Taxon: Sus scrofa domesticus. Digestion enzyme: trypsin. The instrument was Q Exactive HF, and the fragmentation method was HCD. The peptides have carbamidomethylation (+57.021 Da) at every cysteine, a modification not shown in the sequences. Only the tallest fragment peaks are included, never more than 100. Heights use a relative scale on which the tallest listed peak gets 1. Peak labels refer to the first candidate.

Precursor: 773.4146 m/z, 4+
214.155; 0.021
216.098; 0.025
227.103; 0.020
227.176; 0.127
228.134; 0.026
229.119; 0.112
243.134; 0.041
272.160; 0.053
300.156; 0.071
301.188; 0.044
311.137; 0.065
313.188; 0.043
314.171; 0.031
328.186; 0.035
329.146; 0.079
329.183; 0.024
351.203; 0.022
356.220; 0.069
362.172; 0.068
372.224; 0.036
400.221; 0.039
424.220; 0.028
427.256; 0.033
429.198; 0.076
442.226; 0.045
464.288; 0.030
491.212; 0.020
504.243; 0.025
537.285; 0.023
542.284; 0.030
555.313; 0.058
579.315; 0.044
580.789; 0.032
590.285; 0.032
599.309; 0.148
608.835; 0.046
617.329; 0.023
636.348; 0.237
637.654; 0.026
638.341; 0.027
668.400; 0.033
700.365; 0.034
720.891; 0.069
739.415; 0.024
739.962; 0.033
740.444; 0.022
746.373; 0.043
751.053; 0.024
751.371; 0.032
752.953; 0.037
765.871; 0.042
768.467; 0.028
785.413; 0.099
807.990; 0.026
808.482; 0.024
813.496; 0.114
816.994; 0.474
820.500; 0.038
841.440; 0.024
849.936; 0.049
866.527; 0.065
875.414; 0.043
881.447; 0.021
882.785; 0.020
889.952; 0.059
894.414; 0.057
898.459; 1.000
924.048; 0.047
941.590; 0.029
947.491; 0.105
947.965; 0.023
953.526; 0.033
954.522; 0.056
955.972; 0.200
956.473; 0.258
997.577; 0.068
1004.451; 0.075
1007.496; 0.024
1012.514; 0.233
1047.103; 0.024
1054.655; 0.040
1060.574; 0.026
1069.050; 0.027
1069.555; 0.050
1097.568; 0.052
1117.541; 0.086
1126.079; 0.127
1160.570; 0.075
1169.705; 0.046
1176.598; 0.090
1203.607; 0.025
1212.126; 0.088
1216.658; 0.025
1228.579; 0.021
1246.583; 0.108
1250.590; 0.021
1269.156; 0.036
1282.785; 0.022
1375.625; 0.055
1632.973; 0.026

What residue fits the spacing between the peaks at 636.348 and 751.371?
The distance between the peaks is 115.023, which fits the residue mass of aspartate (D), 115.027.

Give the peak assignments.
537.285 y4+, 636.348 y5+ +V, 751.371 y6+ +D, 947.491 y8+ +PV, 1060.574 y9+ +L, 608.835 y10++ +R, 720.891 y12++ +SH, 785.413 y13++ +E, 849.936 y14++ +E, 898.459 y15++ +P, 599.309 y15+++, 955.972 y16++ +D, 637.654 y16+++, 1012.514 y17++ +I, 1069.050 y18++ +I, 1097.568 y19++ +G, 1126.079 y20++ +G, 751.053 y20+++, 1176.598 y21++ +T, 1212.126 y22++ +A, 227.176 b2+ +LL, 356.220 b3+ +E, 427.256 b4+ +A, 555.313 b5+ +Q, 668.400 b6+ +I, 954.522 b10+, 889.952 y15-NH3++, 1203.607 y22-NH3++, 1269.156 b24-NH3++, 216.098 int. TGG, 227.103 int. PE, 228.134 int. GGI, 229.119 int. ID, 243.134 int. LE, 311.137 int. EAQ-H2O, 313.188 int. AQI, 314.171 int. LEA, 329.146 int. EAQ, 329.183 int. TGGI, 956.473 y16++ 13C, 1069.555 y18++ 13C

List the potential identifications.
LLEAQIATGGIIDPEESHRLPVDVAYQR (0.99)

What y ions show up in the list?
y4, y5, y6, y8, y9, y10, y12, y13, y14, y15, y16, y17, y18, y19, y20, y21 and y22.

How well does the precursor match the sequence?
A theoretical m/z of 773.4109 puts the error at +4.8 ppm.

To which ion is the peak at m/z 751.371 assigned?
The peak at m/z 751.371 belongs to y6+, i.e. the last 6 residues (DVAYQR), charge 1+.

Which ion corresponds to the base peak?
The signal at m/z 898.459 is annotated y15++: the last 15 residues (PEESHRLPVDVAYQR), charge 2+.